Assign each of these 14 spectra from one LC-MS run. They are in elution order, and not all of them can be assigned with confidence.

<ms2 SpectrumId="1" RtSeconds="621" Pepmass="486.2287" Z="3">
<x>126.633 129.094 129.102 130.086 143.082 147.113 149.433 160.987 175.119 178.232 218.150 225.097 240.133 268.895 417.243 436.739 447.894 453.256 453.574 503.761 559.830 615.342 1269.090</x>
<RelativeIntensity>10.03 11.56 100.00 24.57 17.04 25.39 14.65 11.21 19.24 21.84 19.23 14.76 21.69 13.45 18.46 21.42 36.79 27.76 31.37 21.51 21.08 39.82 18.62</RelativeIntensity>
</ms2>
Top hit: KSHHANS[Phospho]PTAGAAK
How sure: highly likely, 85%
Could also be: KS[Phospho]HHANSPTAGAAK (less likely, 5%)
The peaks do not settle the modification site.
Formula: C57H94N21O22P
From protein: Microtubule-associated protein RP/EB family member 2 (Mapre2, Q8R001)
Order not shown by the fragments: K1-S7, P8-T9, A10-A12
Peak identities (first sequence):
mz,ion
129.102,y_1-H2O
130.086,y_1-NH3
147.113,y_1
218.150,y_2
417.243,y_5
453.574,parent-H3PO4+++
503.761,y_11-H3PO4++
615.342,y_7

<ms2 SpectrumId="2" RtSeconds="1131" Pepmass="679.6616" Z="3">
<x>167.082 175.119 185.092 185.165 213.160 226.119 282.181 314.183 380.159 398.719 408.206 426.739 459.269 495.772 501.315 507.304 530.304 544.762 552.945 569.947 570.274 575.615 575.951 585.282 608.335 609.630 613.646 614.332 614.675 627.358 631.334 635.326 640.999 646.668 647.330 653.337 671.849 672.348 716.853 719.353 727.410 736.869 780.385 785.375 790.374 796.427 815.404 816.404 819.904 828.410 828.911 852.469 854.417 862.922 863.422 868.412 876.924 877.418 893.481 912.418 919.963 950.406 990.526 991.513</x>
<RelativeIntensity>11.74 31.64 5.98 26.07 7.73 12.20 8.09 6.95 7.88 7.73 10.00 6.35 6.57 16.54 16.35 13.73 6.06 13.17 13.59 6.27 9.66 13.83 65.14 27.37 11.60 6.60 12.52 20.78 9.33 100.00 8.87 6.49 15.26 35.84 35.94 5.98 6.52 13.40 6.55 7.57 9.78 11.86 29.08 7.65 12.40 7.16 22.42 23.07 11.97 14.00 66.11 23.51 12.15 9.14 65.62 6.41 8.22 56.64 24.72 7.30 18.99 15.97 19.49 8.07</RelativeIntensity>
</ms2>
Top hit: LPGRT[Phospho]PTKSS[Phospho]PQPAAAAAR
How sure: about even, 40%
Could also be: LPGRT[Phospho]PT[Phospho]KSSPQPAAAAAR (less likely, 30%); LPGRT[Phospho]PTKS[Phospho]SPQPAAAAAR (less likely, 15%)
The peaks do not settle the modification site.
From protein: RIKEN cDNA B630019K06 gene (B630019K06Rik, Q7TNS5)
Peak identities (first sequence):
mz,ion
175.119,y_1
314.183,y_7++
426.739,y_9++
459.269,y_5
507.304,b_5-H3PO4
530.304,y_6
627.358,y_7
716.853,y_14++
785.375,b_7-H2O
852.469,y_9

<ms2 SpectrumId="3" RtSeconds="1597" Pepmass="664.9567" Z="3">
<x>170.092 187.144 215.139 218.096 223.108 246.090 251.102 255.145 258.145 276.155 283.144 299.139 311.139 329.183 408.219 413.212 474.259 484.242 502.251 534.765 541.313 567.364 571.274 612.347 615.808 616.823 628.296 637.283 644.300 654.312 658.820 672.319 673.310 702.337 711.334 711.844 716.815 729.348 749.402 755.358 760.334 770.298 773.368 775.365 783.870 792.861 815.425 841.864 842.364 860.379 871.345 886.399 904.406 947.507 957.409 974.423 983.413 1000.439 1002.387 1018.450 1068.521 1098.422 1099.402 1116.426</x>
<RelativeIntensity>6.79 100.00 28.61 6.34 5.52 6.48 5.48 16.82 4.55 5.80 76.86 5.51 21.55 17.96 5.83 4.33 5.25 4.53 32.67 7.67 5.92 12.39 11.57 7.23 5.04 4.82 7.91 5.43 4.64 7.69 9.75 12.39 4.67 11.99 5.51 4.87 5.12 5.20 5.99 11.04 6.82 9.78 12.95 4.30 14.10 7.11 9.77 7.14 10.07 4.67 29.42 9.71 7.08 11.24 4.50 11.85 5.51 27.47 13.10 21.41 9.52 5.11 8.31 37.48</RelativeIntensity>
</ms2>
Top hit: FYYSSGSSS[Phospho]PTHAKSAHV
How sure: about even, 60%
Could also be: FYYSSGSS[Phospho]SPTHAKSAHV (less likely, 15%); FYYSSGS[Phospho]SSPTHAKSAHV (less likely, 10%); FYYSS[Phospho]GSSSPTHAKSAHV (less likely, 10%)
The peaks do not settle the modification site.
From protein: Claudin-11 (Cldn11, Q60771)
Peak identities (first sequence):
mz,ion
255.145,y_2
283.144,a_2
311.139,b_2
413.212,y_4
474.259,y_9++
541.313,y_5
612.347,y_6
673.310,y_13++
711.334,y_15-H3PO4++
716.815,y_14++
749.402,y_7
760.334,y_15++
841.864,y_16++
842.364,y_16++ isotope
947.507,y_9

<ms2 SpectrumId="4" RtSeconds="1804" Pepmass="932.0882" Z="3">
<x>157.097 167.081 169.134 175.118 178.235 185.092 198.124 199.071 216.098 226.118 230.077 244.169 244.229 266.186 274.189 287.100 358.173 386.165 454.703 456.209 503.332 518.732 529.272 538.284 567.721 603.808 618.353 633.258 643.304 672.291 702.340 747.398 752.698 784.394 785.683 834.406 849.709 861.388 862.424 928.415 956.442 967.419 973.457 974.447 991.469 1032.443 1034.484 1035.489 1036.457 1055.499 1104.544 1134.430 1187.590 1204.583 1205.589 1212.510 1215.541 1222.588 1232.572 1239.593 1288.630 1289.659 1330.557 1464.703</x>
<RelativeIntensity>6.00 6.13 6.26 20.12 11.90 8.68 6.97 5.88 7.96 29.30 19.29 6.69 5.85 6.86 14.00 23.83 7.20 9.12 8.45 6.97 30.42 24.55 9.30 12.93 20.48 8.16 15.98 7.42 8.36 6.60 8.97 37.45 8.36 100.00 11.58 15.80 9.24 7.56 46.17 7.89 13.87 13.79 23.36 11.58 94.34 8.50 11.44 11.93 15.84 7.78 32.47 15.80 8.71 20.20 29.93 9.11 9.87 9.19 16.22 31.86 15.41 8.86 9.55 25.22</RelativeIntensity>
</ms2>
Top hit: S[Phospho]RGSGHSQEQPVPQPSVGDPSAPQER
How sure: about even, 55%
Could also be: SRGS[Phospho]GHSQEQPVPQPSVGDPSAPQER (less likely, 20%); SRGSGHS[Phospho]QEQPVPQPSVGDPSAPQER (less likely, 15%)
The peaks do not settle the modification site.
From protein: Caskin-2 (Caskin2, Q8VHK1)
Peak identities (first sequence):
mz,ion
175.118,y_1
386.165,internal QEQ
454.703,b_9-H3PO4++
456.209,internal PSVGD
518.732,b_10-H3PO4++
529.272,y_4
567.721,b_10++
784.394,y_7
956.442,y_9
1036.457,b_10-H3PO4
1134.430,b_10
1232.572,b_12-H3PO4
1239.593,y_12
1330.557,b_12
1464.703,y_14

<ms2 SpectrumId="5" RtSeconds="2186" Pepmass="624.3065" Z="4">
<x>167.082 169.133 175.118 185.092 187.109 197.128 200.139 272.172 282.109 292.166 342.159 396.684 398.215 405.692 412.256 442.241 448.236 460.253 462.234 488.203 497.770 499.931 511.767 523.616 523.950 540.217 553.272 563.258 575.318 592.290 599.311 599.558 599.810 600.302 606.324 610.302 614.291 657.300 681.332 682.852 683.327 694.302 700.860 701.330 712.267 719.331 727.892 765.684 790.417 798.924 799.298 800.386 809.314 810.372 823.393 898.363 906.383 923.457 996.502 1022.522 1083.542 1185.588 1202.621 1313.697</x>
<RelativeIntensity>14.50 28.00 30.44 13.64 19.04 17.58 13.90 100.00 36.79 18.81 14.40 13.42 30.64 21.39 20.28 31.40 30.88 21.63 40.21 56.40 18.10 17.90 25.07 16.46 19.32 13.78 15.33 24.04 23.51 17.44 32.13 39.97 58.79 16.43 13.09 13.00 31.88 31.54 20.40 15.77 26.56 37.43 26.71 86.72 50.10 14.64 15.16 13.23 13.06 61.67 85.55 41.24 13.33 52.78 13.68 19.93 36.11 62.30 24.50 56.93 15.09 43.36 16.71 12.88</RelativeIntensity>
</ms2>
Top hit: AKTDHGAEIVYKSPVVSGDTS[Phospho]PR
How sure: highly likely, 85%
Could also be: AKTDHGAEIVYKSPVVSGDT[Phospho]SPR (less likely, 15%)
The peaks do not settle the modification site.
Formula: C104H169N30O39P
From protein: Microtubule-associated protein tau (Mapt, P10637)
Order not shown by the fragments: A1-K2, T3-H5, G18-D19, T20-S21
Peak identities (first sequence):
mz,ion
169.133,internal PV-CO
175.118,y_1
185.092,b_5+++
187.109,internal VS
197.128,internal PV
200.139,b_2
272.172,y_2
292.166,internal YK
396.684,b_8-H2O++
405.692,b_8++
412.256,internal KSPV
442.241,y_4-H3PO4
462.234,b_9++
499.931,b_14+++
511.767,b_10++
540.217,y_4
553.272,b_5
592.290,b_6-H2O
599.810,parent-H3PO4++++
606.324,y_12-H3PO4++
610.302,b_6
614.291,y_6-H3PO4
681.332,b_7
700.860,b_13++
701.330,y_7-H3PO4
712.267,y_6
765.684,y_21+++
790.417,b_15-NH3++
798.924,b_15++
799.298,y_7
800.386,y_8-H3PO4
810.372,b_8
898.363,y_8
923.457,b_9
996.502,y_10-H3PO4
1022.522,b_10
1083.542,y_11-H3PO4
1185.588,b_11
1313.697,b_12

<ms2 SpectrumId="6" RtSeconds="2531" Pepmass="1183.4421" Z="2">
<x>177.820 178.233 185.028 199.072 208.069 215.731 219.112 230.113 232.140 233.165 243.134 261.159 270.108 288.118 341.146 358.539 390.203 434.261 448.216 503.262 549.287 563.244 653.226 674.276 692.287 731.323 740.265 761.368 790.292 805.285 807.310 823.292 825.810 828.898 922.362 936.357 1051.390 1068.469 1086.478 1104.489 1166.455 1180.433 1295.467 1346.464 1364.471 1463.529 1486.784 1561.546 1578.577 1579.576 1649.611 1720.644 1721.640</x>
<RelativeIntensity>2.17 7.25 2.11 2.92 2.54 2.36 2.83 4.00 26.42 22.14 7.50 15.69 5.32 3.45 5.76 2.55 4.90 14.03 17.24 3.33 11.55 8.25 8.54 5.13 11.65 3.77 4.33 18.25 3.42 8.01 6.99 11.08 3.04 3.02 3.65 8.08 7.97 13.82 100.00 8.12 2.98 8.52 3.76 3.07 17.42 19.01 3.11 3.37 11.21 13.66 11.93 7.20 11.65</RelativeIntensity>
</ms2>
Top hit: FLESAAADVS[Phospho]DEDEDEDTDGR
How sure: almost certain, 99%
Formula: C91H137N24O48P
From protein: Striatin (Strn, O55106)
Order not shown by the fragments: F1-L2, S4-D8, V9-S10, T18-D19, G20-R21
Peak identities:
mz,ion
230.113,internal SAA
232.140,y_2
233.165,a_2
243.134,internal LE
261.159,b_2
270.108,internal ESA-H2O
288.118,internal ESA
390.203,b_3
448.216,y_4
563.244,y_5
674.276,y_6-H2O
692.287,y_6
790.292,y_7-NH3
807.310,y_7
936.357,y_8
1051.390,y_9
1180.433,y_10
1295.467,y_11
1364.471,y_12-H3PO4
1463.529,y_13-H3PO4
1561.546,y_13
1578.577,y_14-H3PO4
1579.576,y_14-H3PO4 isotope
1649.611,y_15-H3PO4
1720.644,y_16-H3PO4
1721.640,y_16-H3PO4 isotope

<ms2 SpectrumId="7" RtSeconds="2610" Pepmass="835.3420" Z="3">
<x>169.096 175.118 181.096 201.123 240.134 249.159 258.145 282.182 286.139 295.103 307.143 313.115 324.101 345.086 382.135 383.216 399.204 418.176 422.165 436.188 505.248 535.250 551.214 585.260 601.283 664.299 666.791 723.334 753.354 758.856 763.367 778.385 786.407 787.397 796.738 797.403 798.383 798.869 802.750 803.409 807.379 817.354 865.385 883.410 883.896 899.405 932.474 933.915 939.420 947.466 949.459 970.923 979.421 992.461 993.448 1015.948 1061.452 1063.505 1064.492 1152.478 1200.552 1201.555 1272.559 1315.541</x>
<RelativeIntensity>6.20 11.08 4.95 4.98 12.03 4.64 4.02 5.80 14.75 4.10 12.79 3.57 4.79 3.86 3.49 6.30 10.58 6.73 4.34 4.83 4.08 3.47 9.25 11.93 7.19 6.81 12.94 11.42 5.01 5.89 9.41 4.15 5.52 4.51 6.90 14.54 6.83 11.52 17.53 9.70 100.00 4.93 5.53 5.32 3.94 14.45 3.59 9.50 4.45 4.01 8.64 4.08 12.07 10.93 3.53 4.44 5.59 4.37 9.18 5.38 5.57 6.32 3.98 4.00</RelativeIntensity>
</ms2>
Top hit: GDIYC[Carbamidomethyl]S[Phospho]DPALYC[Carbamidomethyl]PDEREHAR
How sure: almost certain, 99%
Formula: C101H151N30O39PS2
From protein: Brain-enriched guanylate kinase-associated protein (Begain, Q68EF6)
Order not shown by the fragments: G1-I3, Y4-D7, P13-D14, E15-E17, H18-A19
Peak identities:
mz,ion
169.096,internal PA
175.118,y_1
258.145,a_3
282.182,internal PAL
286.139,b_3
324.101,internal YC[Carbamidomethyl]
383.216,y_3
399.204,y_6++
505.248,y_8++
585.260,y_9++
666.791,y_10++
723.334,y_11++
758.856,y_12++
797.403,y_6
798.383,y_13-H2O++
798.869,y_13-NH3++
807.379,y_13++
899.405,y_15-H3PO4++
979.421,y_16-H3PO4++
992.461,y_8-NH3
1152.478,y_9-NH3
1315.541,y_10-NH3

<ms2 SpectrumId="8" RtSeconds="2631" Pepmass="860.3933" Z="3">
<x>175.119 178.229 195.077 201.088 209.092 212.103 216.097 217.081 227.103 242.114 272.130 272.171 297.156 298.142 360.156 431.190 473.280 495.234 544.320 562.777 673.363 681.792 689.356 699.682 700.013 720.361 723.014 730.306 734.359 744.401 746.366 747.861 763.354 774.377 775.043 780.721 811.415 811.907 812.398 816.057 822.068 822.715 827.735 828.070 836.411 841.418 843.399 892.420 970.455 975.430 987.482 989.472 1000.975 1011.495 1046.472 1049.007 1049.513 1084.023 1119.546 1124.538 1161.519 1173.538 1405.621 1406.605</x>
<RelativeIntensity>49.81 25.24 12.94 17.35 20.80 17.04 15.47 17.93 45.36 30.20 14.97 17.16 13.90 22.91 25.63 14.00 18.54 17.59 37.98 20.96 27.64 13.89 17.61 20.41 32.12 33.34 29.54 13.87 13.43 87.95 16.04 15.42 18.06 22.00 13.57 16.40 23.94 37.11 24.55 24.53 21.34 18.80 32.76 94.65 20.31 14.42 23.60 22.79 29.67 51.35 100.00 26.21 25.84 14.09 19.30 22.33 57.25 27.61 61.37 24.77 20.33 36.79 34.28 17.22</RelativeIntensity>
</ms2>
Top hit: [Acetyl]-TTAS[Phospho]PSQVRQNYHQDAEAAINR
How sure: about even, 50%
Could also be: [Acetyl]-TT[Phospho]ASPSQVRQNYHQDAEAAINR (less likely, 25%); [Acetyl]-T[Phospho]TASPSQVRQNYHQDAEAAINR (less likely, 10%)
The peaks do not settle the modification site.
From protein: Ferritin heavy chain (Fth1, P09528)
Peak identities (first sequence):
mz,ion
175.119,y_1
227.103,b_2-H2O
272.130,y_2-NH3
298.142,b_3-H2O
473.280,y_4
544.320,y_5
562.777,y_10++
673.363,y_6
744.401,y_7
747.861,b_13-H3PO4++
827.735,parent-H3PO4+++
828.070,parent-H3PO4+++ isotope
841.418,y_8-H2O
843.399,y_14++
970.455,y_9-NH3
987.482,y_9
1049.007,y_18++
1124.538,y_10

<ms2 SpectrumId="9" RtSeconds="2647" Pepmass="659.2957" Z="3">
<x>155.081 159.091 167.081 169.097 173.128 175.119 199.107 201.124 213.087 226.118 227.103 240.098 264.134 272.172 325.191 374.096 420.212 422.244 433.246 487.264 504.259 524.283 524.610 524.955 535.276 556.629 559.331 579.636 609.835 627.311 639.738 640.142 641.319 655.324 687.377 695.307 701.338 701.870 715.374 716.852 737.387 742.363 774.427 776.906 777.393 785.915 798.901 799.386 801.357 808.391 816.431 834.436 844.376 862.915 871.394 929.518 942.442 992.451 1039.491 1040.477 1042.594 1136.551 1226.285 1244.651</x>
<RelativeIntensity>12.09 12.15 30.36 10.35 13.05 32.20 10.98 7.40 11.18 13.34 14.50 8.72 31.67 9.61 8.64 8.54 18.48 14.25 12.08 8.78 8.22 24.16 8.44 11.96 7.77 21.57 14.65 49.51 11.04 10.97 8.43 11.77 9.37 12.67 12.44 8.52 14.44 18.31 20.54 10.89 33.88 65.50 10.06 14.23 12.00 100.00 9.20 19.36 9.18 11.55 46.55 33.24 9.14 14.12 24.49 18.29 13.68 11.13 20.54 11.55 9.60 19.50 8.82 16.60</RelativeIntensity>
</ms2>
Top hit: GPQYRAS[Phospho]PPAESMSVYR
How sure: almost certain, 99%
Formula: C82H127N24O29PS
From protein: Protein TANC2 (Tanc2, A2A690)
Order not shown by the fragments: G1-P2, Q3-S7, S14-Y16
Peak identities:
mz,ion
155.081,b_2
175.119,y_1
420.212,b_8-H3PO4++
504.259,b_10-H3PO4++
524.283,y_4
655.324,y_5
716.852,y_13-H3PO4++
742.363,y_6
871.394,y_7
942.442,y_8
1039.491,y_9
1136.551,y_10

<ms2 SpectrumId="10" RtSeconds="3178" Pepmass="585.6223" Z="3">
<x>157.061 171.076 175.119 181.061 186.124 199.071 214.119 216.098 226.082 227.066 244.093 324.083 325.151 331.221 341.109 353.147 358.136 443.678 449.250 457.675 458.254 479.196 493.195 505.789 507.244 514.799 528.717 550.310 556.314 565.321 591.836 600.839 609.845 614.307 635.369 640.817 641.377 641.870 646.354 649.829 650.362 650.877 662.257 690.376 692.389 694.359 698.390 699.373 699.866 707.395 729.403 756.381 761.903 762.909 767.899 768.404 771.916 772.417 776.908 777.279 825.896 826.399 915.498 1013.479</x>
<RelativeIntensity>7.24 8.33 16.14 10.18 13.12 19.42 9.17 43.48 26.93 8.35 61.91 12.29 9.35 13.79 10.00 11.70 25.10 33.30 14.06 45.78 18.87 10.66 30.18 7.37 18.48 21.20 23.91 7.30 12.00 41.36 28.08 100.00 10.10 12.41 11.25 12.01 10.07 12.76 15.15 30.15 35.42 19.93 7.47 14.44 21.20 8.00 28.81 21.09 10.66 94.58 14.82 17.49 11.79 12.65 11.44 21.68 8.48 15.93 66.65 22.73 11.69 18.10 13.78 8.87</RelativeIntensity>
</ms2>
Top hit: NENVATLSVSS[Phospho]LERR
How sure: about even, 45%
Could also be: NENVATLSVS[Phospho]SLERR (less likely, 35%); NENVATLS[Phospho]VSSLERR (less likely, 15%)
The peaks do not settle the modification site.
From protein: Adhesion G protein-coupled receptor B1 (Adgrb1, Q3UHD1)
Peak identities (first sequence):
mz,ion
175.119,y_1
186.124,internal NV-CO
214.119,internal NV
216.098,a_2
226.082,b_2-H2O
227.066,b_2-NH3
244.093,b_2
331.221,y_2
341.109,b_3-NH3
358.136,b_3
458.254,y_8-H3PO4++
507.244,y_8++
514.799,y_9-H3PO4++
556.314,y_4-NH3
565.321,y_10-H3PO4++
600.839,y_11-H3PO4++
614.307,y_10++
640.817,y_11-H2O++
649.829,y_11++
707.395,y_13-H3PO4++
729.403,y_6-H3PO4
756.381,y_13++
771.916,y_14-H3PO4++
915.498,y_8-H3PO4
1013.479,y_8

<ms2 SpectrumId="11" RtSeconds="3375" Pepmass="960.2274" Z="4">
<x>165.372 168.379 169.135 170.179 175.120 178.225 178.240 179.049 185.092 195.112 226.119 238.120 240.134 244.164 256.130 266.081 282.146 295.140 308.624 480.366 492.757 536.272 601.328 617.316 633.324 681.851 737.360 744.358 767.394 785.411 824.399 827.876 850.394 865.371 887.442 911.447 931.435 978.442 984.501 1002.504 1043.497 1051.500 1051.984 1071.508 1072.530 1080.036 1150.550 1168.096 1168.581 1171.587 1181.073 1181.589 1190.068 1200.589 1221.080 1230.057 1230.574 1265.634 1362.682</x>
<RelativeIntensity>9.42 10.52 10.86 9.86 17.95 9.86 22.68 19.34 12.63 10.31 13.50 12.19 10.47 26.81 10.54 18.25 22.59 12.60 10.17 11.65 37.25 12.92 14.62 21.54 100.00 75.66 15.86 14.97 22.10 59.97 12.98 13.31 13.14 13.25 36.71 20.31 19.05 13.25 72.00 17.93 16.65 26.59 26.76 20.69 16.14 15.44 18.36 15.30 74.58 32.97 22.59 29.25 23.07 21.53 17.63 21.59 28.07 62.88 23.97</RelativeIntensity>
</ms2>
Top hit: SSGGTPLHSPLHTPRAS[Phospho]PTGTPGTTPPPSPGGGVGGAAWR
How sure: about even, 45%
Could also be: SSGGTPLHSPLHT[Phospho]PRASPTGTPGTTPPPSPGGGVGGAAWR (less likely, 15%); SSGGTPLHSPLHTPRASPTGT[Phospho]PGTTPPPSPGGGVGGAAWR (less likely, 15%); none of these (less likely, 25%)
The peaks do not settle the modification site.
Peak identities (first sequence):
mz,ion
175.120,y_1
185.092,internal SP
195.112,internal PP
238.120,internal GTP-H2O
256.130,internal GTP
282.146,internal PPS
492.757,y_11++
536.272,y_12++
617.316,y_6
633.324,y_14++
681.851,y_15++
737.360,b_8
824.399,b_9
887.442,y_10
984.501,y_11
1051.500,b_21-H2O++
1051.984,b_21-NH3++
1072.530,y_24-H3PO4++
1168.581,y_13
1171.587,b_12
1265.634,y_14
1362.682,y_15

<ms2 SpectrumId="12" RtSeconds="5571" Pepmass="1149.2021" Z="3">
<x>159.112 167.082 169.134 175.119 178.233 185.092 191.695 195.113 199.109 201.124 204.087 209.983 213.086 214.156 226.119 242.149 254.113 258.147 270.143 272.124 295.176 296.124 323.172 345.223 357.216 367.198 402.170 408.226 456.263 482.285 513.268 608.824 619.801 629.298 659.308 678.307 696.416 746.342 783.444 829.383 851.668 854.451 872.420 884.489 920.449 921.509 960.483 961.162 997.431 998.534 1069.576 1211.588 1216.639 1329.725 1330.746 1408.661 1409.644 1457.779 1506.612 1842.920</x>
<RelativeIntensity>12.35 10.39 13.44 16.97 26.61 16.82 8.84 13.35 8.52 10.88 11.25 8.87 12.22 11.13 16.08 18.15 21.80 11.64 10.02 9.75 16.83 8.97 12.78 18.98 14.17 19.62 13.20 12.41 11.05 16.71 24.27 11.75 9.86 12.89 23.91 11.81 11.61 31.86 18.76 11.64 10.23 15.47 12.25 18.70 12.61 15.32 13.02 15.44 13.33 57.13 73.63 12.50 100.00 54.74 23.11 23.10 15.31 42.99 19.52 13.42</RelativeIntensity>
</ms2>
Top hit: [Acetyl]-MDLKESPS[Phospho]EGS[Phospho]LQPSSIQIFANTSTLHGIR
How sure: about even, 60%
Could also be: [Acetyl]-MDLKES[Phospho]PS[Phospho]EGSLQPSSIQIFANTSTLHGIR (less likely, 15%); [Acetyl]-MDLKES[Phospho]PSEGS[Phospho]LQPSSIQIFANTSTLHGIR (less likely, 15%); none of these (less likely, 10%)
The peaks do not settle the modification site.
From protein: Acid-sensing ion channel 2 (Asic2, Q925H0)
Peak identities (first sequence):
mz,ion
167.082,internal SP-H2O
175.119,y_1
185.092,internal SP
201.124,internal SI
214.156,internal LQ-CO
226.119,internal QP
242.149,internal LQ
254.113,internal PSS-H2O
258.147,internal KE
272.124,internal PSS
345.223,y_3
357.216,internal DLK
402.170,b_3
482.285,y_4
513.268,internal PSSIQ
608.824,y_11++
659.308,b_5
696.416,y_6
746.342,b_6
783.444,y_7
884.489,y_8
921.509,y_17++
998.534,y_9
1069.576,y_10
1216.639,y_11
1329.725,y_12
1457.779,y_13
1506.612,b_13-H3PO4

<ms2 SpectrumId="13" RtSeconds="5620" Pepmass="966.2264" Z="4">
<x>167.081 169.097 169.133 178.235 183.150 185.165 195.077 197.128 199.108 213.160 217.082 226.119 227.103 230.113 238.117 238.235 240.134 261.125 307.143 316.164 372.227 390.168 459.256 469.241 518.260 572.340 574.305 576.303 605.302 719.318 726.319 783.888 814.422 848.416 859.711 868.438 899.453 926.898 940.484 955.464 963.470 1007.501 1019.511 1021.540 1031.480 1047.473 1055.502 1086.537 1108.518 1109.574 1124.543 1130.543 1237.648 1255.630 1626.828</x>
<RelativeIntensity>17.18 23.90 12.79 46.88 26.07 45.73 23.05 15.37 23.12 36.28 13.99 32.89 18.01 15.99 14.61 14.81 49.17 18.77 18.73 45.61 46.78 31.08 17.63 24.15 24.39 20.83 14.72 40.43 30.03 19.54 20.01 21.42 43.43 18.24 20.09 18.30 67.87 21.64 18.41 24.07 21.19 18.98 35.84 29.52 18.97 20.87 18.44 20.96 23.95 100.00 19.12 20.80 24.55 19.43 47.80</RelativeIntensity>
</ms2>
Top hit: VLYSPIS[Phospho]PLS[Phospho]PGHALEPAFVPYEKPLPDDISPQK
How sure: less likely, 20%
Could also be: VLYS[Phospho]PIS[Phospho]PLSPGHALEPAFVPYEKPLPDDISPQK (less likely, 20%); VLYS[Phospho]PISPLS[Phospho]PGHALEPAFVPYEKPLPDDISPQK (less likely, 15%); none of these (about even, 45%)
The peaks do not settle the modification site.
Peak identities (first sequence):
mz,ion
185.165,a_2
213.160,b_2
316.164,internal PAF
372.227,y_3
390.168,internal PYE
459.256,y_4
518.260,internal PYEK
572.340,y_5
605.302,internal PGHALE
899.453,y_8
1109.574,y_10
1237.648,y_22-NH3++
1626.828,y_14

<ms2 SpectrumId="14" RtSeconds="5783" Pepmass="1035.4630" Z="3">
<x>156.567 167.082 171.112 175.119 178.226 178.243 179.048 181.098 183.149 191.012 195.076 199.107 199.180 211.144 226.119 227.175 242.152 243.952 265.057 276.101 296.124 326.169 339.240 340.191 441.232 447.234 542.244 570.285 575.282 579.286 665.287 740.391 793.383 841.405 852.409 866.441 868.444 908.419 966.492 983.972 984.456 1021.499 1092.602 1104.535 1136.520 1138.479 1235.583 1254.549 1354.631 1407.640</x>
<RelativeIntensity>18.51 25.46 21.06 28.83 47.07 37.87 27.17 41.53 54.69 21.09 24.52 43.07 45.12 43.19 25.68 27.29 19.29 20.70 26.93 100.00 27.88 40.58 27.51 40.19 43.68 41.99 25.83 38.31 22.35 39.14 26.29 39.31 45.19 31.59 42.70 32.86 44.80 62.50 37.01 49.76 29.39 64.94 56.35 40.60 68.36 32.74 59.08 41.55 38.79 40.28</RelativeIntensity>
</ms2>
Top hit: KPIT[Phospho]PDLLMTPS[Phospho]DQGDVDLDVDFAADR
How sure: about even, 40%
Could also be: KPIT[Phospho]PDLLMT[Phospho]PSDQGDVDLDVDFAADR (less likely, 35%); KPITPDLLMT[Phospho]PS[Phospho]DQGDVDLDVDFAADR (less likely, 15%)
The peaks do not settle the modification site.
From protein: Sodium-dependent proline transporter (Slc6a7, Q6PGE7)
Peak identities (first sequence):
mz,ion
175.119,y_1
181.098,y_3++
326.169,internal PDL
339.240,b_3
579.286,y_5
793.383,y_7
908.419,y_8
1021.499,y_9
1092.602,b_10-H3PO4
1136.520,y_10
1235.583,y_11
1254.549,b_22-H2O++
1407.640,y_13

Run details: The sample was sourced from Mus musculus. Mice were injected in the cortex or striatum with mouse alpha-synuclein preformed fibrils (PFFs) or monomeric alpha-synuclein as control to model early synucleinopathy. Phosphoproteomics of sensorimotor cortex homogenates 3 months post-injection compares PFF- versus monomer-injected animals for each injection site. Experimental condition: strain: C57; material: sensorimotor cortex homogenate; treatment: monomeric alpha-synuclein (control); time: 3 months post-injection; extract: phosphopeptide enrichment (PolyMAC). Proteolysis: trypsin. Acquisition: HCD on Orbitrap Fusion Lumos.